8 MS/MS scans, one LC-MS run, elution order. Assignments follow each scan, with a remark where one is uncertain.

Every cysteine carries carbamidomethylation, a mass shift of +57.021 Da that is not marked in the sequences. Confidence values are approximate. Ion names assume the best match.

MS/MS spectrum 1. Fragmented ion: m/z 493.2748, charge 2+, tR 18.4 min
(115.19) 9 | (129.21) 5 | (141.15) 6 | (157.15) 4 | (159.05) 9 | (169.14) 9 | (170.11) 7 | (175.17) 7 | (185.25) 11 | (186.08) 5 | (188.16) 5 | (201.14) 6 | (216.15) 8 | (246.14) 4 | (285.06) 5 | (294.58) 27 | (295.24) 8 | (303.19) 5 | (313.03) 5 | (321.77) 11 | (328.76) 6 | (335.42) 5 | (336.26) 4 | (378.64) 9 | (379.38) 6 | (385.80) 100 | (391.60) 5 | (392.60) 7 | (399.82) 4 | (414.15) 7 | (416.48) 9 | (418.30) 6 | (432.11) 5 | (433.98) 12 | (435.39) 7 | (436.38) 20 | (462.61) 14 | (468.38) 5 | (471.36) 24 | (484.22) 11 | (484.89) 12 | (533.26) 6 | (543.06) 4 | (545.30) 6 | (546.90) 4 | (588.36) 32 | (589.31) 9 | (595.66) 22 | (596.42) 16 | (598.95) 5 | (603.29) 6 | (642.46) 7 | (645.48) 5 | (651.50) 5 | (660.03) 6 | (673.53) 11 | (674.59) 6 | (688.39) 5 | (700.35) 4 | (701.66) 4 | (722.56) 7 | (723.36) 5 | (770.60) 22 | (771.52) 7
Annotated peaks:
175.17  y1
303.19  y3
157.15  y1-H2O
169.14  b2-NH3
Best candidate: QGVTVTPAGR, probability 65%; else NAVLEGINR, probability 5%

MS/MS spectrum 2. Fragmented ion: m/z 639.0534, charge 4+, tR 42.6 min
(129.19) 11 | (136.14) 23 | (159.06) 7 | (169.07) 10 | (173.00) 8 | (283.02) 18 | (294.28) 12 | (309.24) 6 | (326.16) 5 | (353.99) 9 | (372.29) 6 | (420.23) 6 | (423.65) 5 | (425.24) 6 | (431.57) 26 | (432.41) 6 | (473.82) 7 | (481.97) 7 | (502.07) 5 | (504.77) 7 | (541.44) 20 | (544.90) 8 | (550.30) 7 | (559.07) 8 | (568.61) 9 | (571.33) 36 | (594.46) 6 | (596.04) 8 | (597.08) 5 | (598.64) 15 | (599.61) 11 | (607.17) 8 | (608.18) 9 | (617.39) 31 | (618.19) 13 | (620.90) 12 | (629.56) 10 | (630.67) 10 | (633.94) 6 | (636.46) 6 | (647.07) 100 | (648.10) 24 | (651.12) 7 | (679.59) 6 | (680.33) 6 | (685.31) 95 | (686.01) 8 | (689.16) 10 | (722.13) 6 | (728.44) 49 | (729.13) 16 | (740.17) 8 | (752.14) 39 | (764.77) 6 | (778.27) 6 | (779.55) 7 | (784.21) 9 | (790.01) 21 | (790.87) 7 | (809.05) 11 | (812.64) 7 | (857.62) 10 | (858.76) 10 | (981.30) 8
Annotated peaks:
629.56  y6
541.44  y10++
598.64  y11++
647.07  y12++
571.33  y15+++
685.31  y18+++
752.14  y20+++
790.01  y21+++
809.05  y22+++
372.29  b4
169.07  b2-H2O
283.02  b3-H2O
159.06  a2
431.57  y8++ or y12+++
728.44  b7 or y19+++
136.14  Y immonium
Best candidate: EGNAELNDRYVPNYGMTSGGPRR, probability 95%
Explained intensity: 54%
Order not shown by the fragments: L6-D8, R9-V11, Y14-T17, S18-R23

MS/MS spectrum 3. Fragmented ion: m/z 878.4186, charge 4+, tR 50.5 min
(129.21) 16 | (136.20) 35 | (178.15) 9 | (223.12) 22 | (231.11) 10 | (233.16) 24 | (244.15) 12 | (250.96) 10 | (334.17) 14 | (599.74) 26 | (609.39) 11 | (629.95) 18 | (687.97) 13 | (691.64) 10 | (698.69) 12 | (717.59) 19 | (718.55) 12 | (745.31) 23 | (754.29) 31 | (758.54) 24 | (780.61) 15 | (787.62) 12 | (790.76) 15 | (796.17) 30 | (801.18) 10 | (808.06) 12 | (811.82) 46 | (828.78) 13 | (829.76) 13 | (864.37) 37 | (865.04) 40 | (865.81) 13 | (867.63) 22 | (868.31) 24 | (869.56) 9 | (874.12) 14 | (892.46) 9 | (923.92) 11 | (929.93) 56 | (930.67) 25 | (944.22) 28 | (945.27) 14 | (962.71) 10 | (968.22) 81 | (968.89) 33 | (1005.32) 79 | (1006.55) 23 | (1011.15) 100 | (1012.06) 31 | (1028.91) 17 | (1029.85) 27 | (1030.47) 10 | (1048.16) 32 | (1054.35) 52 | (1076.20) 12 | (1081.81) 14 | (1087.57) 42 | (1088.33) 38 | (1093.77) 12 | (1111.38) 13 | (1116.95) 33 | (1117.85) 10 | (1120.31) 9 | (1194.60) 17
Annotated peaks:
244.15  y2
865.04  y17++
1030.47  y20++
1194.60  y23++
868.31  y25+++
968.22  y28+++
1116.95  y32+++
250.96  b2
609.39  b5
811.82  b15++
233.16  b2-H2O
334.17  b3-H2O
223.12  a2
1011.15  y29+++ or b19++
874.12  prec-H2O++++
136.20  Y immonium
Best candidate: YSTEQNGEDVNSKGICPAALGSKDQQPAAYSPK, probability 98%
Explained intensity: 33%
Source protein: PQQ-dependent dehydrogenase, methanol/ethanol family (Mchl_5444, B7L2Y7)
Order not shown by the fragments: T3-Q5, N6-E8, D9-V10, N11-K13, G14-I15, P17-S31, P32-K33

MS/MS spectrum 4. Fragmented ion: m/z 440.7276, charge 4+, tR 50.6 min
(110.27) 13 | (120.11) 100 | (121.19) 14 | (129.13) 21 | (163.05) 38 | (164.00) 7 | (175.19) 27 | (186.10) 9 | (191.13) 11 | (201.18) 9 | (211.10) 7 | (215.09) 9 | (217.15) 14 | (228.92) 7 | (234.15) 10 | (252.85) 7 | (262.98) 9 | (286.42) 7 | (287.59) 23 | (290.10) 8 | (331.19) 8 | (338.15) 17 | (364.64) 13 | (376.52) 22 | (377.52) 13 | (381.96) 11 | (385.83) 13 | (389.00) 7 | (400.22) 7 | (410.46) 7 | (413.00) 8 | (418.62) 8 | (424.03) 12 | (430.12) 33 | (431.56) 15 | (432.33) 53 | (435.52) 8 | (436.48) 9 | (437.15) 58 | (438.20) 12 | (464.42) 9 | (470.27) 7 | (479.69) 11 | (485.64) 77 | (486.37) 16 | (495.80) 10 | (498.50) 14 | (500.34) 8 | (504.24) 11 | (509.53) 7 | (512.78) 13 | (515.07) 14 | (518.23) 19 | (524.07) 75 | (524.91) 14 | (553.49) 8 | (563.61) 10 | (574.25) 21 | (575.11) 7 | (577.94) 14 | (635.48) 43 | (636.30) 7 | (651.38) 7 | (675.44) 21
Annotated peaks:
175.19  y1
290.10  y2
675.44  y6
437.15  b8++
436.48  prec-H2O++++
120.11  F immonium
Best candidate: GTIWGNPFVIGRDGDR, probability 30%; else DLFQKVFDEEFKSK, probability 5%

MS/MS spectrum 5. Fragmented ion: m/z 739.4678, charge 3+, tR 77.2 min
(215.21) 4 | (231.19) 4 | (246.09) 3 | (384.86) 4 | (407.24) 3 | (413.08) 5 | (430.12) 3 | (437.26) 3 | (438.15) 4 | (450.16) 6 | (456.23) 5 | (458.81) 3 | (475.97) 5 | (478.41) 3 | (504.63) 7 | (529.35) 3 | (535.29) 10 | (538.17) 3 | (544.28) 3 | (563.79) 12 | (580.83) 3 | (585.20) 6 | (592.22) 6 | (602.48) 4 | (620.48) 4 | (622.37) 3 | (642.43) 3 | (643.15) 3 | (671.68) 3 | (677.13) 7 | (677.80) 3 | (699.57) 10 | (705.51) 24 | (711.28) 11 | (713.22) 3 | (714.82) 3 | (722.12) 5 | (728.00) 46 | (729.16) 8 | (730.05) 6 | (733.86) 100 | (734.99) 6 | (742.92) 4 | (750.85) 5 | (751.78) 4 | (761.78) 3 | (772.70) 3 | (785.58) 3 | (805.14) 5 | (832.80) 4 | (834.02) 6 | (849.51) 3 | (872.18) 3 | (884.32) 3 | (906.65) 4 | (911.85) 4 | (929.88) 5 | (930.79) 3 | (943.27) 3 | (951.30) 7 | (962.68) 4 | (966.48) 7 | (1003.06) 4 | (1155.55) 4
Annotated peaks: nothing assigned
Best candidate: none found

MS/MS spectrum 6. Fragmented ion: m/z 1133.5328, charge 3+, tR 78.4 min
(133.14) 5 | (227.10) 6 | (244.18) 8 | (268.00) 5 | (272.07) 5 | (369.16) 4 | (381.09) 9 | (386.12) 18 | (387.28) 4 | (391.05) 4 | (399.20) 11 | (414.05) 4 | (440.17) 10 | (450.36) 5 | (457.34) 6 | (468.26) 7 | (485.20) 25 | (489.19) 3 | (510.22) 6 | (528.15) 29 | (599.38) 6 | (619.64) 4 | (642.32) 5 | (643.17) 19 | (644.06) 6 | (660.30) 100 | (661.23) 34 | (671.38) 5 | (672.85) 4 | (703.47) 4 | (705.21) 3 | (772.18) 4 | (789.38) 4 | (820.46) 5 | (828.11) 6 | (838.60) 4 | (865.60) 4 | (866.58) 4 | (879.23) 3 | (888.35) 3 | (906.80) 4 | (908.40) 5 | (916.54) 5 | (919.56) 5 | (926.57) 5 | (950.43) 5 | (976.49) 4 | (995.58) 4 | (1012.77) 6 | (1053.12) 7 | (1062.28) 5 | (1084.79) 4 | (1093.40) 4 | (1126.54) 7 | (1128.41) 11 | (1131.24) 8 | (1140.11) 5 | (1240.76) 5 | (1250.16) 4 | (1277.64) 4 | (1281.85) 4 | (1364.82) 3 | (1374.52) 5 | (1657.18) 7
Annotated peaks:
133.14  y1
391.05  y3
660.30  y6
789.38  y7
1277.64  y11
272.07  b3
386.12  b4
485.20  b5
1281.85  b13
489.19  y4-NH3
642.32  y6-H2O
643.17  y6-NH3
369.16  b4-NH3
468.26  b5-NH3
995.58  b10-NH3
387.28  b4 iso1
644.06  y6-NH3 iso1
661.23  y6 iso1
Best candidate: DGVNVPSTIEAPTPVASAASTRPEVYEPGDEEN, probability 90%
Explained intensity: 48%
Source protein: L,D-transpeptidase family protein (KEC54_08040, A0A1P8QIM4)
Order not shown by the fragments: D1-V3, P6-T13, P14-R22, P23-Y26, P28-D30

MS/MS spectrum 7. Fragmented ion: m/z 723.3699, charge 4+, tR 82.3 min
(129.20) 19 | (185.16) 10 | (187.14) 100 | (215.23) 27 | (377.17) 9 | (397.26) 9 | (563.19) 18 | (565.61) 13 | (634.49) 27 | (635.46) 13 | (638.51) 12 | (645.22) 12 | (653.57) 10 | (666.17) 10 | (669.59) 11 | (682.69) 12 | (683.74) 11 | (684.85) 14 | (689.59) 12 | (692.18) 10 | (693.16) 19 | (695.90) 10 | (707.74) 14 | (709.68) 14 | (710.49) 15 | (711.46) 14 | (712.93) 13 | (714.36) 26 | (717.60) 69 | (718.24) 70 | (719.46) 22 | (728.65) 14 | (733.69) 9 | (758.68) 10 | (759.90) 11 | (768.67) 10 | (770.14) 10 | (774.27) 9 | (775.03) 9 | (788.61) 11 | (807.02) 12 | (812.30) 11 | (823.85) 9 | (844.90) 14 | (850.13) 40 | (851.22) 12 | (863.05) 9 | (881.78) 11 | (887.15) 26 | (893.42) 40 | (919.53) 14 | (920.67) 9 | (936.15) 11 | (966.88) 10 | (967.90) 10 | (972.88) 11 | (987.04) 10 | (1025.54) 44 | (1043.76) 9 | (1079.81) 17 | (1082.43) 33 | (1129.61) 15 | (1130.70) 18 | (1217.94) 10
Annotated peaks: nothing assigned
Best candidate: no confident match

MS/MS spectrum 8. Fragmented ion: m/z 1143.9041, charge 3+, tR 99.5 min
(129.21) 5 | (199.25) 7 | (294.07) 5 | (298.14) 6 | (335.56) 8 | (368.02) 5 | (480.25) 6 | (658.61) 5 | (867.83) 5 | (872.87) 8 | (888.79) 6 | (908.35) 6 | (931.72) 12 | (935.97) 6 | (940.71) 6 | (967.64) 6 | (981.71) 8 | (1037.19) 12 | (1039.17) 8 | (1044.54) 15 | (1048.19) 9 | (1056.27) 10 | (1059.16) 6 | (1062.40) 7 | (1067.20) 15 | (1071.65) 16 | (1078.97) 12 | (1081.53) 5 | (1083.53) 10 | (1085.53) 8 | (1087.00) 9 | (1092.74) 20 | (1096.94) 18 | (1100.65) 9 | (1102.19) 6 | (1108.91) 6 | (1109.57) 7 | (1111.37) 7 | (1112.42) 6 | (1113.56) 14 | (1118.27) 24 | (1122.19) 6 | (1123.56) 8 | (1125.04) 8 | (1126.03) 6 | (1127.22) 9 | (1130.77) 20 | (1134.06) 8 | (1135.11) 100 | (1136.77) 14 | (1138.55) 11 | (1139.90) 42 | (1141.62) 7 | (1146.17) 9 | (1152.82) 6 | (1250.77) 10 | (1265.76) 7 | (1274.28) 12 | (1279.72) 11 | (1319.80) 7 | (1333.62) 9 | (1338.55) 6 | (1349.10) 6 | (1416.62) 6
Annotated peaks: nothing assigned
Best candidate: unknown

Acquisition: Taxonomy: Methylorubrum extorquens PA1. The sample: strain: PA1; material: bacterial cells; setting: in planta (Arabidopsis thaliana phyllosphere). Digestion protease: trypsin. Spectra from Orbitrap Fusion, fragmentation method HCD. MS2 resolution: low (0.5 m/z tolerance).